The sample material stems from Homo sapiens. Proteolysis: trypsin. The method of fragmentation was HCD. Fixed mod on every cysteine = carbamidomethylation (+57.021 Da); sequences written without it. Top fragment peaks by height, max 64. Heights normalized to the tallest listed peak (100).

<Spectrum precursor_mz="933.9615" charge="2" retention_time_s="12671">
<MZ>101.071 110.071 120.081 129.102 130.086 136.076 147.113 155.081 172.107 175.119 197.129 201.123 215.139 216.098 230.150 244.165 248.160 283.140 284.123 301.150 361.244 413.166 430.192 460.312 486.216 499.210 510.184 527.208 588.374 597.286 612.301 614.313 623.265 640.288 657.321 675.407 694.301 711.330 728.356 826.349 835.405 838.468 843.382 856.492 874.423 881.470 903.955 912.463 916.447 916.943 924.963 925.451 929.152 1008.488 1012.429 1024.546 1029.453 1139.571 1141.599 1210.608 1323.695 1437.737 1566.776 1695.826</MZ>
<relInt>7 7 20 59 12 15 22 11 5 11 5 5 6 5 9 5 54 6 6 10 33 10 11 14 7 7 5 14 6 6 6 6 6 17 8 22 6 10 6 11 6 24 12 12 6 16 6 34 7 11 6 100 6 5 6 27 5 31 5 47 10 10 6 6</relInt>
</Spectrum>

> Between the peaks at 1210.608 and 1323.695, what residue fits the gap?
They sit 113.087 apart, and that matches leucine or isoleucine (L/I) (residue mass 113.084).

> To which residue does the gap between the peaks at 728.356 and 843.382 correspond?
The separation is 115.026, consistent with aspartate (D) at residue mass 115.027.

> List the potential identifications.
[+43.0058]-KEENLADWYSQVITK
Confidence: 99%

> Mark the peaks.
Q immonium: 101.071
y1-H2O: 129.102
y1-NH3: 130.086
Y immonium: 136.076
y1: 147.113
b1: 172.107
internal IT-H2O: 197.129
internal IT: 215.139
internal SQ: 216.098
y2-H2O: 230.150
y2: 248.160
b2-H2O: 283.140
b2-NH3: 284.123
b2: 301.150
y3: 361.244
b3-NH3: 413.166
b3: 430.192
y4: 460.312
internal EENL: 486.216
b4-NH3: 527.208
y5: 588.374
b10^2+: 640.288
b5: 657.321
y6: 675.407
b6-NH3: 711.330
b6: 728.356
b7-NH3: 826.349
y7: 838.468
b7: 843.382
prec-H2O^2+: 924.963
prec-NH3^2+: 925.451
b8-NH3: 1012.429
y8: 1024.546
b8: 1029.453
y9: 1139.571
y10: 1210.608
y11: 1323.695
y12: 1437.737
y13: 1566.776
y14: 1695.826

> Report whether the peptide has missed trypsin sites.
1; cleavage was missed after K1.

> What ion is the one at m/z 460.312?
mz=460.312; ion=y4; description=the last 4 residues (VITK), charge 1+

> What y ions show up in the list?
y1, y2, y3, y4, y5, y6, y7, y8, y9, y10, y11, y12, y13 and y14.